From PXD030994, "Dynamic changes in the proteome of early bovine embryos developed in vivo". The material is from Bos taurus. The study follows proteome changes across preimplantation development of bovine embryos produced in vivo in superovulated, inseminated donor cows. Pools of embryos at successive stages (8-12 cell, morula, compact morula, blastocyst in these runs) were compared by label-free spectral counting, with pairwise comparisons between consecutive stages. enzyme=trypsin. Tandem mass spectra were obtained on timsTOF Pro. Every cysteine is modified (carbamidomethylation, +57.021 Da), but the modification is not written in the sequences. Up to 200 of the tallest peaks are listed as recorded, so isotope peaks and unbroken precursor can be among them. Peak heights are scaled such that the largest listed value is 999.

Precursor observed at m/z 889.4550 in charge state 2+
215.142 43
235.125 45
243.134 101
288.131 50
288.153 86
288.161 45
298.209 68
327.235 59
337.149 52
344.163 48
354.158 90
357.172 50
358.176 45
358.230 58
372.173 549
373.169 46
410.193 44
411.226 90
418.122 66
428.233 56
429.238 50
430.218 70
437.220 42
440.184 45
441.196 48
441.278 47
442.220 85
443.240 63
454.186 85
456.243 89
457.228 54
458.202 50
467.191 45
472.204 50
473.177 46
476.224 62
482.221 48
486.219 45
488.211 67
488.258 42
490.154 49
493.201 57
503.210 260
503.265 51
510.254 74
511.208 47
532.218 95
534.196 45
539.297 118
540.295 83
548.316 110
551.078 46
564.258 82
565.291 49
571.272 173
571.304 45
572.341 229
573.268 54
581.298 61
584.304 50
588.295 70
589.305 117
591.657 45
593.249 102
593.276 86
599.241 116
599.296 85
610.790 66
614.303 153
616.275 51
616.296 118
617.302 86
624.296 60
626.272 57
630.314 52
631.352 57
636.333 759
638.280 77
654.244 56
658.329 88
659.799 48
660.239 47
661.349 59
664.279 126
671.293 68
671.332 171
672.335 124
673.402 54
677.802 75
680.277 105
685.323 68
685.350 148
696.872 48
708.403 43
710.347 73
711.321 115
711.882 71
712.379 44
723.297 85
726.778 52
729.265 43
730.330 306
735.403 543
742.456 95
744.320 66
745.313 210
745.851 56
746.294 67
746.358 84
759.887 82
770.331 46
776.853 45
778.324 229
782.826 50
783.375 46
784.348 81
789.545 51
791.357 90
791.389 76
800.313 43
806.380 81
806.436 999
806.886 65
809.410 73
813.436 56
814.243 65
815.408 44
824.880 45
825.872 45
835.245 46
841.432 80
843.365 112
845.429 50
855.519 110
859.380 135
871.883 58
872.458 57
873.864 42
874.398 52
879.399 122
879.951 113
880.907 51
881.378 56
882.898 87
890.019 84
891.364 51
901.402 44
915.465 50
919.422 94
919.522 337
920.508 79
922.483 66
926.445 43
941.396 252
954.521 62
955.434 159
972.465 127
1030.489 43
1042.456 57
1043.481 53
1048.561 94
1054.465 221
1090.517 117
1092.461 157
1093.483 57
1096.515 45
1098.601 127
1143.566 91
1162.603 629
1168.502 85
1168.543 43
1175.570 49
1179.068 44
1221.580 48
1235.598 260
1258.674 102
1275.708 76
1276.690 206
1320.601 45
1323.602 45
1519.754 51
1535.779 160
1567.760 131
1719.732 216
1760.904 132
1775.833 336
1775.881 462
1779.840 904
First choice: LEEMINELAVAM[+15.9949]TAVK
Posterior probability: 0.99
Modified residues: oxidation on M12
Formula: C76H132N18O26S2
Calculated monoisotopic mass: 1776.9002 Da
Share of listed intensity explained: 30%
Backbone bonds with an ion: 10 of 15
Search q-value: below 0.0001
Protein: RNP24 (TMED2, C3V9V7)
Taxon: Bos taurus
Precursor neutral mass: 1776.895 Da
Residues whose order the peaks leave open: L1-E2, M12-K16
Annotation:
y5: 565.291
y6 +A: 636.333
y7 +V: 735.403
y8 +A: 806.436
y9 +L: 919.522
y10 +E: 1048.561
y11 +N: 1162.603
y14 +EMI: 1535.779
b2 +LE: 243.134
b3 +E: 372.173
b4 +M: 503.210
b5 +I: 616.296
b6 +N: 730.330
b7 +E: 859.380
b8 +L: 972.465
y9-CH4SO: 855.519
y11-CH4SO: 1098.601
y12-NH3: 1258.674
b3-H2O: 354.158
b8-NH3: 955.434
internal EMIN: 488.211
b5+i: 617.302
Likely interfering peptide: VAGEVDIGDAAYYFER, 2+, precursor 887.91. Ions: b4 357.172, b5 456.243, b6 571.272, y7 919.422